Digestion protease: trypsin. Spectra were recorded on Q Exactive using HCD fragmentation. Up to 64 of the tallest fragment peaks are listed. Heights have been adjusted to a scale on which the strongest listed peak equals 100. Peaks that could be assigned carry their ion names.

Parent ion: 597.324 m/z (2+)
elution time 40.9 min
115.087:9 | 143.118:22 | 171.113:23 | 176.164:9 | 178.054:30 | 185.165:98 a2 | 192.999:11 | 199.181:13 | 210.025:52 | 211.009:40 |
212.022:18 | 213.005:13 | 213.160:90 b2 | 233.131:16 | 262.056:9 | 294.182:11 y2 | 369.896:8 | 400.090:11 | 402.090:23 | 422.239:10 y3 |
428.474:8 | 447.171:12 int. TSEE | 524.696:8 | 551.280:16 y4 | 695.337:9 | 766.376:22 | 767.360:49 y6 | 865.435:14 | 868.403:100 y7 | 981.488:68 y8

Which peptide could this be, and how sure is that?
VLITSEEQFK
Estimated probability: 99%
Other candidates: -

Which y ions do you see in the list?
y2, y3, y4, y6, y7 and y8.

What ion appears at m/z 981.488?
m/z 981.488, ion y8, the last 8 residues (ITSEEQFK), charge 1+.

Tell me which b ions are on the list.
b2.